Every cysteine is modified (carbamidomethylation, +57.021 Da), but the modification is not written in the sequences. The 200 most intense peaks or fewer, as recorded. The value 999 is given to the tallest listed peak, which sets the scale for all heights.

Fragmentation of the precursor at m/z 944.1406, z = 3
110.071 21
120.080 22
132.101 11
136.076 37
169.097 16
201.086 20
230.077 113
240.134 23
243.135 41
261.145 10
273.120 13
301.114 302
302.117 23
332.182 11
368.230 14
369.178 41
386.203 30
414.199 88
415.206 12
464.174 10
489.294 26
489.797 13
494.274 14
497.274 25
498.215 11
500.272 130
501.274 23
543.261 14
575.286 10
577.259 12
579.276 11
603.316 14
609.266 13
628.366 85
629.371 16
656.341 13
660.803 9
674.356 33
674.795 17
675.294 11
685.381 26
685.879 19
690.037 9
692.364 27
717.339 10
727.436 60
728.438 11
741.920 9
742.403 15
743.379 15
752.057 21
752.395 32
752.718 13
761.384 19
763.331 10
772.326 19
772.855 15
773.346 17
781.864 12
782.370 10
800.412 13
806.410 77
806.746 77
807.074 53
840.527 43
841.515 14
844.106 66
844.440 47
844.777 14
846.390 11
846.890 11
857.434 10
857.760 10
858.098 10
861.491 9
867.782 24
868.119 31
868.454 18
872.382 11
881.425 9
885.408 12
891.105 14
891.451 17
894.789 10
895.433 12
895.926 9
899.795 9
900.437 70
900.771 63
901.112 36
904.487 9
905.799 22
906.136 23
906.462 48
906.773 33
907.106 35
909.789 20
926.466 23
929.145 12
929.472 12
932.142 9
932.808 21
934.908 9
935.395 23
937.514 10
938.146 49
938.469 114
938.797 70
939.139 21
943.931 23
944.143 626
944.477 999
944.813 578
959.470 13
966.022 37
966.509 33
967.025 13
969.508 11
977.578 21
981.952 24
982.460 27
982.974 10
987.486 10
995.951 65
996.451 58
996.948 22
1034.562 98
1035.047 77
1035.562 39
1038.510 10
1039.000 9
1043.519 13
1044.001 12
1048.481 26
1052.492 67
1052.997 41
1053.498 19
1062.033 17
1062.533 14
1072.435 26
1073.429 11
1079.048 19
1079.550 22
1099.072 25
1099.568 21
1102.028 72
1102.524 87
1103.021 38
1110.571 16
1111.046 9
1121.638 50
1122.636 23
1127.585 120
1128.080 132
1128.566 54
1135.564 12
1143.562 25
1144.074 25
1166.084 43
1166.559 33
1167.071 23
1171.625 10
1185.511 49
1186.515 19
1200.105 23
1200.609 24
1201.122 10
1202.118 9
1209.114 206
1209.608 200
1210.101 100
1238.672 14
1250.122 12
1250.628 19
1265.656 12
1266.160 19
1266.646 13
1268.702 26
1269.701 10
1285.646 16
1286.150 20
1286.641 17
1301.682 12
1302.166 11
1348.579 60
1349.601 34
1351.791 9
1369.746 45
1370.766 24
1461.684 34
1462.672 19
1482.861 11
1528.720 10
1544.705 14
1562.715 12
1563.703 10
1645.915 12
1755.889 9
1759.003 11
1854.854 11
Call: DNAIYGEHGDLYITFSGHLVKPAAEL
Match confidence: 0.99
Competing matches: none in contention
PTMs: none | Calculated mass: 2829.3974 Da | Mass error: +0.9 ppm | Matched intensity: 76% | Order taken from the database: S16-G17, P22-A23
Peak identities: p 3+ 13C (944.477), p 3+ (944.143), p 3+ 13C2 (944.813), b3 (301.114), y22 2+ (1209.114), y22 2+ 13C (1209.608), y21 2+ 13C (1128.080), y5 (500.272), y21 2+ (1127.585), p-NH3 3+ (938.469), b2 (230.077), y22 2+ 13C2 (1210.101), y19 2+ (1034.562), b4 (414.199), b20 2+ 13C (1102.524), y6 (628.366), b20 2+ (1102.028), p-NH3 3+ 13C (938.797), b19 2+ (1052.492), y23 3+ (844.106), b18 2+ (995.951), y7 (727.436), b12 (1348.579), b18 2+ 13C (996.451), y11 (1121.638), b11 (1185.511), p-H2O 3+ (938.146), y23 3+ 13C (844.440), y13 (1369.746), y8 (840.527), b21 2+ (1166.084), internal-PAAE (369.178), y2-H2O (243.135), b19 2+ 13C (1052.997), b20 2+ 13C2 (1103.021), y18 2+ (966.022), imm Y (136.076), b13 (1461.684), y24 3+ 13C (868.119), a4 (386.203), b10 (1072.435), y12 (1268.702), y9 2+ (489.294), y13 2+ (685.381), y20 2+ (1099.072), y22-H2O 2+ 13C (1200.609), y24 3+ (867.782), y11 13C (1122.636), internal-PAA (240.134), y25 3+ 13C (906.136), b3 13C (302.117), y22-H2O 2+ (1200.105), y5 13C (501.274), b18 2+ 13C2 (996.948), y25 3+ (905.799), imm F (120.080), imm H (110.071), y9 (977.578), p-NH3 3+ 13C2 (939.139), y20 2+ 13C (1099.568), internal-AE (201.086), b24 2+ 13C (1286.150), b19 2+ 13C2 (1053.498), b11 13C (1186.515), y13 2+ 13C (685.879), b23 2+ 13C (1250.628), y23 2+ 13C (1266.160), y24 3+ 13C2 (868.454), b14-NH3 2+ (773.346), b12 2+ (674.795), b24 2+ 13C2 (1286.641), internal-PA (169.097), b24 2+ (1285.646), y6 13C (629.371), b14-H2O 2+ (772.855), y23 3+ 13C2 (844.777), internal-KPAA (368.230), b14-H2O (1544.705), y9 2+ 13C (489.797), a3 (273.120), y23 2+ (1265.656), y15 (1645.915), b19-NH3 2+ (1044.001), b5 (577.259), b4 13C (415.206), b14 2+ (781.864), b23 2+ (1250.122), b14 (1562.715), y16 (1759.003), y7 13C (728.438), y1 (132.101), b15-H2O 2+ (846.390), y14 (1482.861), b12 2+ 13C (675.294), y3 (332.182), b15-H2O 2+ 13C (846.890), b10 13C (1073.429), b14 2+ 13C (782.370), y17 2+ (937.514), y2 (261.145), b7 (763.331), y12 13C (1269.701), y14 2+ (741.920)

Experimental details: The sample: run type: standard. The fragments were produced by HCD. No biological sample was used; the peptides were synthesised.